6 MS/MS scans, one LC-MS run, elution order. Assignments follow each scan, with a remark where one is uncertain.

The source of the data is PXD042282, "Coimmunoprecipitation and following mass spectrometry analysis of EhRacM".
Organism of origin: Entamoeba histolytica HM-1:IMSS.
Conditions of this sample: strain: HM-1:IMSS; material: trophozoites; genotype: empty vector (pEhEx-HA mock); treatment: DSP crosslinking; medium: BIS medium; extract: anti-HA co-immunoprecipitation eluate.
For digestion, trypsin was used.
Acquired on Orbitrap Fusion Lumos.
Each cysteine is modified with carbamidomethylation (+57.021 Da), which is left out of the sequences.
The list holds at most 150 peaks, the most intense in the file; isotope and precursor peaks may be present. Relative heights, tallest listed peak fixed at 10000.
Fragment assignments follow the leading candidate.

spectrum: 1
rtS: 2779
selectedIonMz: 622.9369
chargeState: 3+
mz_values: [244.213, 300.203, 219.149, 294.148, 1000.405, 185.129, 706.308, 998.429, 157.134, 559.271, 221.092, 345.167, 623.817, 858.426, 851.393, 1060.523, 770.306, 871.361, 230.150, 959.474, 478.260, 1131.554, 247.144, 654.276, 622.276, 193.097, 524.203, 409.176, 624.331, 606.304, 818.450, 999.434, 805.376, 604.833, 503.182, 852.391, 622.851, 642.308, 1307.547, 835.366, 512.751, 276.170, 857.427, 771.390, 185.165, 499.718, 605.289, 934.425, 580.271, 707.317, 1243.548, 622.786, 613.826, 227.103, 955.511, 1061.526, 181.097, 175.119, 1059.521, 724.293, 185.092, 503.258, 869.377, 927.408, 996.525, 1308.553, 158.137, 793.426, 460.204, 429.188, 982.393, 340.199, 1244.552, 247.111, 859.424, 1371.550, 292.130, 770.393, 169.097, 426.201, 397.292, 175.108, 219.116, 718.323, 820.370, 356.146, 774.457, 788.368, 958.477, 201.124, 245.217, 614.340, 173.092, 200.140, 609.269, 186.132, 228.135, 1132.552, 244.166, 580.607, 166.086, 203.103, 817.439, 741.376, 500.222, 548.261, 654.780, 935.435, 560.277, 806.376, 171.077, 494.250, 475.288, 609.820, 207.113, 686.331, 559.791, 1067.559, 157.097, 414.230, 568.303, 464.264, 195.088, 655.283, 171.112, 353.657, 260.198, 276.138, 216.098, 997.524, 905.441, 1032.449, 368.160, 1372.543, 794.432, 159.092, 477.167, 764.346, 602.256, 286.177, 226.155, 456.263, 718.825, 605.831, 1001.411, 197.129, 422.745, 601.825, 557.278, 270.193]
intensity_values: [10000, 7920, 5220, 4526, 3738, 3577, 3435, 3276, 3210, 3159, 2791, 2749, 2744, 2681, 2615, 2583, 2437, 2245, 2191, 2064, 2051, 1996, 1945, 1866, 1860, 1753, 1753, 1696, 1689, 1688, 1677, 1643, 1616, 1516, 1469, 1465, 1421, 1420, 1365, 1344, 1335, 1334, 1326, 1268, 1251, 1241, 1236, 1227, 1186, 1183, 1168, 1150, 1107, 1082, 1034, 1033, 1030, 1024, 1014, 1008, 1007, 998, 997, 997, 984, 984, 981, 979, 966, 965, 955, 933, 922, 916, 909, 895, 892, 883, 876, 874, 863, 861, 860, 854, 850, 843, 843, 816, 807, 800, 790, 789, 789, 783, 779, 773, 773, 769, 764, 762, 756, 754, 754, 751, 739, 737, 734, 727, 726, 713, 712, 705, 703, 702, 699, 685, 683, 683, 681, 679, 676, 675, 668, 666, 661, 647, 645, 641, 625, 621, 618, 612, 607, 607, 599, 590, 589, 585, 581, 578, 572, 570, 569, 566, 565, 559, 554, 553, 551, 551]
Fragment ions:
| m/z | ion |
|---|---|
| 770.306 | y6 |
| 869.377 | y7 +V |
| 1371.550 | y11 |
| 221.092 | b2 +YG |
| 368.160 | b3 +F |
| 851.393 | b7 |
| 426.201 | b7 2+ |
| 998.429 | b8 +M[Oxidation] |
| 499.718 | b8 2+ |
| 1307.547 | y11-CH4SO |
| 934.425 | b8-CH4SO |
| 193.097 | a2 |
| 500.222 | b8 2+ 13C |
| 852.391 | b7 13C |
| 935.435 | b8-CH4SO 13C |
| 999.434 | b8 13C |
| 1308.553 | y11-CH4SO 13C |
| 1372.543 | y11 13C |
Proposed peptides:
- YGFKPEEM[Oxidation]VMVDDM[Dioxidation]K (prob. 25%)
- YGFKPEEM[Oxidation]VM[Dioxidation]VDDMK (prob. 5%)
Too few site-determining ions to place the modification firmly.

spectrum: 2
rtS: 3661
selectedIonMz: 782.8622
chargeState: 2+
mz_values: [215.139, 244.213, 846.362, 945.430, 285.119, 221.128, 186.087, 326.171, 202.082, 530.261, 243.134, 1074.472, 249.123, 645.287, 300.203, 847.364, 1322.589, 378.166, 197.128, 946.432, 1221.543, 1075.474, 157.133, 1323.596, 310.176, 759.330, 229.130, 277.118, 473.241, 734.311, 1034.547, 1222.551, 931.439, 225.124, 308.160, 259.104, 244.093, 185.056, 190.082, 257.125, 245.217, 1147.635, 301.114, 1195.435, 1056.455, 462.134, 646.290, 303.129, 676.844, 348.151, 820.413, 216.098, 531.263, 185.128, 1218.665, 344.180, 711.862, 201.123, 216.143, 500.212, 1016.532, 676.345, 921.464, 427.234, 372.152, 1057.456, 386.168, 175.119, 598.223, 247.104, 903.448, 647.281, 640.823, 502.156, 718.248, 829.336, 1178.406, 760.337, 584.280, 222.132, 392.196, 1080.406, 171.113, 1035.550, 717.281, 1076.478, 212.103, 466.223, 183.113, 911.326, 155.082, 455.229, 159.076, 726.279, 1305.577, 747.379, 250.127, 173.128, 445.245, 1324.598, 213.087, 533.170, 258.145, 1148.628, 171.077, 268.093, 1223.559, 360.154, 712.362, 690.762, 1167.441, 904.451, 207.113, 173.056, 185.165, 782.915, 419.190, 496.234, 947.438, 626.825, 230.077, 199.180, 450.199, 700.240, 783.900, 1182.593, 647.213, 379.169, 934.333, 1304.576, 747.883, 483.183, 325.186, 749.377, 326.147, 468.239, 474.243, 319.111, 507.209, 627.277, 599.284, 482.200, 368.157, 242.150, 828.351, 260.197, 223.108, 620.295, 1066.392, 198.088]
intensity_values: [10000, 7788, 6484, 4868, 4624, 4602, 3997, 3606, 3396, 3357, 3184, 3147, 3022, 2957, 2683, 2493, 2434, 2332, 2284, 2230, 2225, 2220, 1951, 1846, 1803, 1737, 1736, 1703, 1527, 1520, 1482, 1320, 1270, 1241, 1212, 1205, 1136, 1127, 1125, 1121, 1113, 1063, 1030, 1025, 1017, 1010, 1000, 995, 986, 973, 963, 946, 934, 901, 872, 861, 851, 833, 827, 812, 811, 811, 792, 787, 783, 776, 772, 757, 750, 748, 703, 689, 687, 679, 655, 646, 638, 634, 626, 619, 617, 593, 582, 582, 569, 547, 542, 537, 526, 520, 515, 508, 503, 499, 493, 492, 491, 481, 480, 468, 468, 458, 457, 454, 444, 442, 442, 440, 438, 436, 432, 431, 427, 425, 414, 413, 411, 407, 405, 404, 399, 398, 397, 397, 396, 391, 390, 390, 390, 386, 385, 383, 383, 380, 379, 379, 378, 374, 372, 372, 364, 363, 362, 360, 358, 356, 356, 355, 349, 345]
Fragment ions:
| m/z | ion |
|---|---|
| 310.176 | y2 +YK |
| 473.241 | y3 +Y |
| 530.261 | y4 +G |
| 645.287 | y5 +N[Deamidated] |
| 759.330 | y6 +N |
| 846.362 | y7 +S |
| 945.430 | y8 +V |
| 1074.472 | y9 +E |
| 1221.543 | y10 +F |
| 1322.589 | y11 +T |
| 243.134 | b2 +EI |
| 344.180 | b3 +T |
| 620.295 | b5 +FE |
| 455.229 | y3-H2O |
| 828.351 | y7-H2O |
| 829.336 | y7-NH3 |
| 1056.455 | y9-H2O |
| 1304.576 | y11-H2O |
| 225.124 | b2-H2O |
| 326.171 | b3-H2O |
| 215.139 | a2 |
| 360.154 | internal TFE-H2O |
| 378.166 | internal TFE |
| 216.143 | a2 13C |
| 379.169 | internal TFE 13C |
| 474.243 | y3 13C |
| 531.263 | y4 13C |
| 646.290 | y5 13C |
| 760.337 | y6 13C |
| 847.364 | y7 13C |
| 946.432 | y8 13C |
| 947.438 | y8 13C2 |
| 1057.456 | y9-H2O 13C |
| 1075.474 | y9 13C |
| 1076.478 | y9 13C2 |
| 1222.551 | y10 13C |
| 1223.559 | y10 13C2 |
| 1305.577 | y11-H2O 13C |
| 1323.596 | y11 13C |
| 1324.598 | y11 13C2 |
Proposed peptides:
- EITFEVSNN[Deamidated]GYYK (prob. 99%)
Formula: C71H101N15O25; Error: +0.3 ppm

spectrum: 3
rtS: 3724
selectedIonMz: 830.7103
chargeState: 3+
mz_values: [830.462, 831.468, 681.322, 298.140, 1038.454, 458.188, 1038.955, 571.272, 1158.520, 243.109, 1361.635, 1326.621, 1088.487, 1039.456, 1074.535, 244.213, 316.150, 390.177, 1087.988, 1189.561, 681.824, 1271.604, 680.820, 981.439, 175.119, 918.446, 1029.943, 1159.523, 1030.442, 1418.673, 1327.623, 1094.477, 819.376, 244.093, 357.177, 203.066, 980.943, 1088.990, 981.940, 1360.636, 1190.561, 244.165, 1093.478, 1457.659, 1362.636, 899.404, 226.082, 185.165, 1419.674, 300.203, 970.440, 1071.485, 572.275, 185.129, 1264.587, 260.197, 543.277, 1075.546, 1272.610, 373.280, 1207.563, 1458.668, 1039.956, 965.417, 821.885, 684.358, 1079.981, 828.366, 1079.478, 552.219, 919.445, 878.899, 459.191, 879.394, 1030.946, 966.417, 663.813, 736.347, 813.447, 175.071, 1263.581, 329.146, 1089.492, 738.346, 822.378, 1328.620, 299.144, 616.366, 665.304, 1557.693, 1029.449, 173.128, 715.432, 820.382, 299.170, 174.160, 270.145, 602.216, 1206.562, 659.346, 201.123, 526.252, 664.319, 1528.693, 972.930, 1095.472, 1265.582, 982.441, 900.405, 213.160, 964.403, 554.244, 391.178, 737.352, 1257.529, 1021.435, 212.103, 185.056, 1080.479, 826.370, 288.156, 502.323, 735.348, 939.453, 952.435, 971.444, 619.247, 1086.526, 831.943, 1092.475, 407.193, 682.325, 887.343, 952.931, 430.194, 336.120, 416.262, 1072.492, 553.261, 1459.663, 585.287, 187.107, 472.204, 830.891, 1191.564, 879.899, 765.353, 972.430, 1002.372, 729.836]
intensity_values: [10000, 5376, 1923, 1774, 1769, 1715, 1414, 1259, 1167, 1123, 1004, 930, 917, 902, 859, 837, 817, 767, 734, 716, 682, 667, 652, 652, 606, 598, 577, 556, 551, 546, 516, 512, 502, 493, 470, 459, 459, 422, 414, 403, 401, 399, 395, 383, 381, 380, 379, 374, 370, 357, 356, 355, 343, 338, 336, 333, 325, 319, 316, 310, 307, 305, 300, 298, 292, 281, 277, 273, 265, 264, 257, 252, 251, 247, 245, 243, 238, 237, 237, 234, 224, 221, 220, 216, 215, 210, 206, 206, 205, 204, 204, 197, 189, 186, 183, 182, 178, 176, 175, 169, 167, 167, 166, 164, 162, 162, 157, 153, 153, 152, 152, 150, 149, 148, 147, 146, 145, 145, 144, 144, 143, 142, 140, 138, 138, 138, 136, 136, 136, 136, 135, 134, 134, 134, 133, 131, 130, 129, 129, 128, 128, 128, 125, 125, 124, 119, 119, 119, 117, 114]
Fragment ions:
| m/z | ion |
|---|---|
| 175.119 | y1 +R |
| 416.262 | y3 +QI |
| 659.346 | y5 +NE |
| 819.376 | y6 +C |
| 918.446 | y7 +V |
| 1074.535 | y9 +GV |
| 1189.561 | y10 +D |
| 1326.621 | y11 +H |
| 663.813 | y11 2+ |
| 1457.659 | y12 +M |
| 1528.693 | y13 +A |
| 878.899 | y15 2+ +NN |
| 952.435 | y16 2+ +F |
| 980.943 | y17 2+ +G |
| 1038.454 | y18 2+ +N[Deamidated] |
| 1087.988 | y19 2+ +V |
| 203.066 | b2 +DS |
| 316.150 | b3 +I |
| 972.430 | y17-NH3 2+ |
| 1029.449 | y18-H2O 2+ |
| 1029.943 | y18-NH3 2+ |
| 1079.478 | y19-NH3 2+ |
| 185.056 | b2-H2O |
| 298.140 | b3-H2O |
| 964.403 | b18-H2O 2+ |
| 175.071 | a2 |
| 288.156 | a3 |
| 299.144 | b3-H2O 13C |
| 664.319 | y11 2+ 13C |
| 820.382 | y6 13C |
| 879.394 | y15 2+ 13C |
| 879.899 | y15 2+ 13C2 |
| 919.445 | y7 13C |
| 952.931 | y16 2+ 13C |
| 972.930 | y17-NH3 2+ 13C |
| 981.439 | y17 2+ 13C |
| 981.940 | y17 2+ 13C2 |
| 982.441 | y17 2+ 13C3 |
| 1030.442 | y18-NH3 2+ 13C |
| 1030.946 | y18-NH3 2+ 13C2 |
| 1038.955 | y18 2+ 13C |
| 1039.456 | y18 2+ 13C2 |
| 1039.956 | y18 2+ 13C3 |
| 1075.546 | y9 13C |
| 1079.981 | y19-NH3 2+ 13C |
| 1080.479 | y19-NH3 2+ 13C2 |
| 1088.487 | y19 2+ 13C |
| 1088.990 | y19 2+ 13C2 |
| 1089.492 | y19 2+ 13C3 |
| 1190.561 | y10 13C |
| 1191.564 | y10 13C2 |
| 1327.623 | y11 13C |
| 1328.620 | y11 13C2 |
| 1458.668 | y12 13C |
| 1459.663 | y12 13C2 |
Proposed peptides:
- DSIVN[Deamidated]GFNNAMHDGVVCNEQIR (prob. 90%)
Formula: C102H160N32O37S2; Error: +1.1 ppm

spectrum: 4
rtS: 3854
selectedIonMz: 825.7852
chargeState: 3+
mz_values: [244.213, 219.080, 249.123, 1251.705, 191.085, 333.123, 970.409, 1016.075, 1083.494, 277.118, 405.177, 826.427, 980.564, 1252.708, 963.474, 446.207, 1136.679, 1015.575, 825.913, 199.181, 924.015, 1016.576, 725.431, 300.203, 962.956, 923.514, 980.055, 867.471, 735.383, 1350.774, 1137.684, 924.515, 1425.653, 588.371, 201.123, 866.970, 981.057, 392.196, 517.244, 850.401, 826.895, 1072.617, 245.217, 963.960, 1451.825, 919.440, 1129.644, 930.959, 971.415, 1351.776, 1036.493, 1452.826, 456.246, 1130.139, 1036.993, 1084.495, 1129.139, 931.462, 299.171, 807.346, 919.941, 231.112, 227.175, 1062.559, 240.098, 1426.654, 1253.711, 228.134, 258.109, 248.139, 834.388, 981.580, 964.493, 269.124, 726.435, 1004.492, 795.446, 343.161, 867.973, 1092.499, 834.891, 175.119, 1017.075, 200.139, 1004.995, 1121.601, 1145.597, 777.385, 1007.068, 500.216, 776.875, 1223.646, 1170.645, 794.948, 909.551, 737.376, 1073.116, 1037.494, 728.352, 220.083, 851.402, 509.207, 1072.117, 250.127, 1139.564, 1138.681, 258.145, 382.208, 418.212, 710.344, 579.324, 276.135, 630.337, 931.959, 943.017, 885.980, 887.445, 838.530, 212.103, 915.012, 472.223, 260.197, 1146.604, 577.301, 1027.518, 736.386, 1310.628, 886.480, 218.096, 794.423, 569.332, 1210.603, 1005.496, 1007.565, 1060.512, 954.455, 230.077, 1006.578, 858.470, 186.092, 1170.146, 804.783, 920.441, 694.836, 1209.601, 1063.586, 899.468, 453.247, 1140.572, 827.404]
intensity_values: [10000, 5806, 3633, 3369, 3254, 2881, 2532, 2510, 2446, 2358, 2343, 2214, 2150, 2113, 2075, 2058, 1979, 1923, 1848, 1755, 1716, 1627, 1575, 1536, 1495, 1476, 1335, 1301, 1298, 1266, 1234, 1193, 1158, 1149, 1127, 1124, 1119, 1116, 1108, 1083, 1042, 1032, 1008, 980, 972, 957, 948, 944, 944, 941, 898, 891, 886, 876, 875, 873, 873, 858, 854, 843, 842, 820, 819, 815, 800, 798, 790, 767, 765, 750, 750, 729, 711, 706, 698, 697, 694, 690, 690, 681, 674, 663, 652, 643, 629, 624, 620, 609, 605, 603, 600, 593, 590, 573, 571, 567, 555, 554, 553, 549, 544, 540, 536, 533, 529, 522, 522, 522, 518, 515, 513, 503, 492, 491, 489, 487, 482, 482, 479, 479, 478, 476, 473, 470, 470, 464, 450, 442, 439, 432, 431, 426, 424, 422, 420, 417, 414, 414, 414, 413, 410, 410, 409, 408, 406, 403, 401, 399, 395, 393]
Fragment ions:
| m/z | ion |
|---|---|
| 260.197 | y2 +IK |
| 588.371 | y5 +SQI |
| 725.431 | y6 +H |
| 909.551 | y8 +AI |
| 1136.679 | y11 +GVA |
| 1251.705 | y12 +N[Deamidated] |
| 1350.774 | y13 +V |
| 1451.825 | y14 +T |
| 794.948 | y15 2+ +H |
| 866.970 | y17 2+ +GS |
| 923.514 | y18 2+ +I |
| 980.055 | y19 2+ +I |
| 1015.575 | y20 2+ +A |
| 1072.117 | y21 2+ +L |
| 1129.139 | y22 2+ +N |
| 219.080 | b2 +M[Oxidation]A |
| 333.123 | b3 +N |
| 446.207 | b4 +L |
| 517.244 | b5 +A |
| 1007.068 | y20-NH3 2+ |
| 269.124 | b3-CH4SO |
| 382.208 | b4-CH4SO |
| 453.247 | b5-CH4SO |
| 500.216 | b5-NH3 |
| 191.085 | a2 |
| 418.212 | a4 |
| 228.134 | internal GVA |
| 258.145 | internal IGS |
| 299.171 | internal ANL |
| 343.161 | internal N[Deamidated]GVA |
| 220.083 | b2 13C |
| 726.435 | y6 13C |
| 795.446 | y15 2+ 13C |
| 867.471 | y17 2+ 13C |
| 867.973 | y17 2+ 13C2 |
| 924.015 | y18 2+ 13C |
| 924.515 | y18 2+ 13C2 |
| 980.564 | y19 2+ 13C |
| 981.057 | y19 2+ 13C2 |
| 1007.565 | y20-NH3 2+ 13C |
| 1016.075 | y20 2+ 13C |
| 1016.576 | y20 2+ 13C2 |
| 1017.075 | y20 2+ 13C3 |
| 1072.617 | y21 2+ 13C |
| 1073.116 | y21 2+ 13C2 |
| 1129.644 | y22 2+ 13C |
| 1130.139 | y22 2+ 13C2 |
| 1137.684 | y11 13C |
| 1138.681 | y11 13C2 |
| 1252.708 | y12 13C |
| 1253.711 | y12 13C2 |
| 1351.776 | y13 13C |
| 1452.826 | y14 13C |
Proposed peptides:
- M[Oxidation]ANLAIIGSHTVN[Deamidated]GVAAIHSQIIK (prob. 98%)
Formula: C108H183N31O33S; Error: +0.9 ppm

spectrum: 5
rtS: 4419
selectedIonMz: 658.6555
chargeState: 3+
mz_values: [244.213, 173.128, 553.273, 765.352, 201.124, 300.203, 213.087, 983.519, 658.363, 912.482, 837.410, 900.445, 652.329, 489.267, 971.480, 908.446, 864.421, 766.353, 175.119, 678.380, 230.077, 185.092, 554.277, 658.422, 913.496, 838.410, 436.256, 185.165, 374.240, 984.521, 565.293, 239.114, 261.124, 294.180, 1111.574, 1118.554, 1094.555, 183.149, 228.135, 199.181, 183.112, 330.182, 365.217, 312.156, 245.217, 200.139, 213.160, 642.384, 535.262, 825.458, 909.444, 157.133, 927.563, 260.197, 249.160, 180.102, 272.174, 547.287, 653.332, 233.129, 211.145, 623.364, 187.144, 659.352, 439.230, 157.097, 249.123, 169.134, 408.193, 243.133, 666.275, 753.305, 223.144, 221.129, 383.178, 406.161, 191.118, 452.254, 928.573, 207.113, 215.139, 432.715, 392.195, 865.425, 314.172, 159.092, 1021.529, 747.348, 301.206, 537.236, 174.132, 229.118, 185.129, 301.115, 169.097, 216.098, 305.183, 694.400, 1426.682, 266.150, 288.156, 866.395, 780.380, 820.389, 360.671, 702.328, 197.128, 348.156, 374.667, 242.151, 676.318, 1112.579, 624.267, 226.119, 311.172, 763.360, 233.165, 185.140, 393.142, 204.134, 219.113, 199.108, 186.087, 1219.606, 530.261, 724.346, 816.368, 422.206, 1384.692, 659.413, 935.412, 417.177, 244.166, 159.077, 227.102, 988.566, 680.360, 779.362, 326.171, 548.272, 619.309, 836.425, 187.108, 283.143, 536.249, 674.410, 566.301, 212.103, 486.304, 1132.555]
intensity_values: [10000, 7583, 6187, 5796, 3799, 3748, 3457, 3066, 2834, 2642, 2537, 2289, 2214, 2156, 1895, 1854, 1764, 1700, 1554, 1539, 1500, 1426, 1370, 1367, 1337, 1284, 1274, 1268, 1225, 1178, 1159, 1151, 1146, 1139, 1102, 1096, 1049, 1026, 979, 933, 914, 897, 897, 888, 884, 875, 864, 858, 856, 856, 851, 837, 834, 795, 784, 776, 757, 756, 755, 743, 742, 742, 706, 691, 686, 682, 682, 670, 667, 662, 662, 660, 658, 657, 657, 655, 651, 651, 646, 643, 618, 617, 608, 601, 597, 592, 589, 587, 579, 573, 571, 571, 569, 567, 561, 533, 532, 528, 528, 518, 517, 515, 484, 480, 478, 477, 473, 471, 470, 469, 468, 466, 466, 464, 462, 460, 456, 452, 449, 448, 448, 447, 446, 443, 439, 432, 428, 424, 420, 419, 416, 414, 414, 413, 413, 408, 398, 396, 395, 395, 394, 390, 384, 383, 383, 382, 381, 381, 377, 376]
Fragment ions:
| m/z | ion |
|---|---|
| 260.197 | y2 +IK |
| 374.240 | y3 +N |
| 489.267 | y4 +N[Deamidated] |
| 652.329 | y5 +Y |
| 837.410 | y7 +GQ |
| 908.446 | y8 +A |
| 1021.529 | y9 +L |
| 1426.682 | y12 +FEE |
| 201.124 | b2 +SI |
| 288.156 | b3 +S |
| 548.272 | b5 +PY |
| 763.360 | y6-NH3 |
| 820.389 | y7-NH3 |
| 1132.555 | y10-H2O |
| 183.112 | b2-H2O |
| 530.261 | b5-H2O |
| 935.412 | b8-H2O |
| 173.128 | a2 |
| 242.151 | internal LAG |
| 314.172 | internal ELA |
| 348.156 | internal SPY |
| 393.142 | internal YN[Deamidated]N |
| 406.161 | internal FEE |
| 408.193 | internal PYF |
| 537.236 | internal PYFE |
| 666.275 | internal PYFEE |
| 779.362 | internal PYFEEL |
| 174.132 | a2 13C |
| 653.332 | y5 13C |
| 838.410 | y7 13C |
| 909.444 | y8 13C |
Proposed peptides:
- SISPYFEELAGQYN[Deamidated]NIK (prob. 98%)
Formula: C90H132N20O30; Error: +1.4 ppm

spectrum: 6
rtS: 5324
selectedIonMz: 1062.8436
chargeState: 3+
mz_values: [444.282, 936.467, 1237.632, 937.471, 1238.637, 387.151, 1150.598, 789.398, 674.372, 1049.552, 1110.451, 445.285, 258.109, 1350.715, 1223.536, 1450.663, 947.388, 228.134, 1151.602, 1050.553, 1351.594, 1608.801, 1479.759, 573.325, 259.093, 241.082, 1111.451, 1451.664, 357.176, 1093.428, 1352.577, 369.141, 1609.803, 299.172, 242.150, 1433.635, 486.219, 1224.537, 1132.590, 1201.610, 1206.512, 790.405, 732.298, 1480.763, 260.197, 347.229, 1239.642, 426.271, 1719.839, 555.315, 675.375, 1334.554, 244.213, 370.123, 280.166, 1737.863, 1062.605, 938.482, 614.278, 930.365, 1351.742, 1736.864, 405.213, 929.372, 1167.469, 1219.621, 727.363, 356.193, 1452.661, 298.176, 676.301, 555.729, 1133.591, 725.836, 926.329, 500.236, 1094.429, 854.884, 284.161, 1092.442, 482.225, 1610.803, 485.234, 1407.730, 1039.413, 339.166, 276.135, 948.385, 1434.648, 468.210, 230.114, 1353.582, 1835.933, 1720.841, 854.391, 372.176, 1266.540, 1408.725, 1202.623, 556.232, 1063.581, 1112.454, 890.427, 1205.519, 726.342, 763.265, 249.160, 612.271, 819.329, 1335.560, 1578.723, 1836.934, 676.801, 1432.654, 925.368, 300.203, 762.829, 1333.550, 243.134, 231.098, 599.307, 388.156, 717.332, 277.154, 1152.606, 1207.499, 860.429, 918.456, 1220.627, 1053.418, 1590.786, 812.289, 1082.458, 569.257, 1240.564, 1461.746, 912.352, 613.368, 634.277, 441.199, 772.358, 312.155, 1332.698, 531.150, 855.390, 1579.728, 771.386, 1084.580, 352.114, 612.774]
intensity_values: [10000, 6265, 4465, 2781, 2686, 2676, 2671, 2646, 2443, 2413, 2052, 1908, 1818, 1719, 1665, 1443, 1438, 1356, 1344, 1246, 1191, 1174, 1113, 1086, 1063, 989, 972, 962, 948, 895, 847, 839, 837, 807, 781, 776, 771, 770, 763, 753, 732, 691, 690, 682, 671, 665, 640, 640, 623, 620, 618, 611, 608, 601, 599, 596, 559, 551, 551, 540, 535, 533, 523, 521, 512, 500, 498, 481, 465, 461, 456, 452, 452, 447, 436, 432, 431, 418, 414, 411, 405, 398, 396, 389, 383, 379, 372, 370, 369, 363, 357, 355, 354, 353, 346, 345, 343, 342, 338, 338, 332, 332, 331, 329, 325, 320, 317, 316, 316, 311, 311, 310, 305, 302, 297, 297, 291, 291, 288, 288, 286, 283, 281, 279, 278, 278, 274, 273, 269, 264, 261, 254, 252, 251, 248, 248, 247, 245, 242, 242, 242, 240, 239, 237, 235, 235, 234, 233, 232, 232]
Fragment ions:
| m/z | ion |
|---|---|
| 260.197 | y2 +LK |
| 347.229 | y3 +S |
| 444.282 | y4 +P |
| 573.325 | y5 +E |
| 674.372 | y6 +T |
| 789.398 | y7 +D |
| 936.467 | y8 +F |
| 1049.552 | y9 +L |
| 1150.598 | y10 +T |
| 1237.632 | y11 +S |
| 1350.715 | y12 +L |
| 1479.759 | y13 +E |
| 1608.801 | y14 +E |
| 1736.864 | y15 +Q |
| 1835.933 | y16 +V |
| 299.172 | b3 +AIN |
| 732.298 | b7 |
| 819.329 | b8 +S |
| 947.388 | b9 +Q |
| 1110.451 | b10 +Y |
| 1223.536 | b11 +L |
| 1351.594 | b12 +Q |
| 1450.663 | b13 +V |
| 1578.723 | b14 +Q |
| 426.271 | y4-H2O |
| 555.315 | y5-H2O |
| 771.386 | y7-H2O |
| 1132.590 | y10-H2O |
| 1219.621 | y11-H2O |
| 1332.698 | y12-H2O |
| 1461.746 | y13-H2O |
| 1590.786 | y14-H2O |
| 1719.839 | y15-NH3 |
| 929.372 | b9-H2O |
| 930.365 | b9-NH3 |
| 1092.442 | b10-H2O |
| 1093.428 | b10-NH3 |
| 1205.519 | b11-H2O |
| 1206.512 | b11-NH3 |
| 1432.654 | b13-H2O |
| 1433.635 | b13-NH3 |
| 1082.458 | a10 |
| 228.134 | internal IN |
| 230.114 | internal QE-CO |
| 231.098 | internal TE |
| 241.082 | internal EE-H2O |
| 242.150 | internal LQ |
| 243.134 | internal EL |
| 249.160 | internal YL-CO |
| 258.109 | internal QE |
| 259.093 | internal EE |
| 277.154 | internal YL |
| 280.166 | internal PSL-H2O |
| 298.176 | internal PSL |
| 339.166 | internal VQE-H2O |
| 356.193 | internal QVQ |
| 357.176 | internal VQE |
| 369.141 | internal QEE-H2O |
| 372.176 | internal EEL |
| 387.151 | internal QEE |
| 405.213 | internal QYL |
| 485.234 | internal QVQE |
| 486.219 | internal VQEE |
| 500.236 | internal QEEL |
| 388.156 | internal QEE 13C |
| 445.285 | y4 13C |
| 675.375 | y6 13C |
| 790.405 | y7 13C |
| 937.471 | y8 13C |
| 938.482 | y8 13C2 |
| 948.385 | b9 13C |
| 1050.553 | y9 13C |
| 1094.429 | b10-NH3 13C |
| 1111.451 | b10 13C |
| 1112.454 | b10 13C2 |
| 1133.591 | y10-H2O 13C |
| 1151.602 | y10 13C |
| 1152.606 | y10 13C2 |
| 1220.627 | y11-H2O 13C |
| 1224.537 | b11 13C |
| 1238.637 | y11 13C |
| 1239.642 | y11 13C2 |
| 1434.648 | b13-NH3 13C |
| 1451.664 | b13 13C |
| 1452.661 | b13 13C2 |
| 1480.763 | y13 13C |
| 1579.728 | b14 13C |
| 1609.803 | y14 13C |
| 1610.803 | y14 13C2 |
| 1720.841 | y15-NH3 13C |
| 1737.863 | y15 13C |
| 1836.934 | y16 13C |
Proposed peptides:
- AINN[Deamidated]GNM[Oxidation]SQYLQVQEELSTLFDTEPSLK (prob. 80%)
- AINNGN[Deamidated]M[Oxidation]SQYLQVQEELSTLFDTEPSLK (prob. 15%)
Too few site-determining ions to place the modification firmly.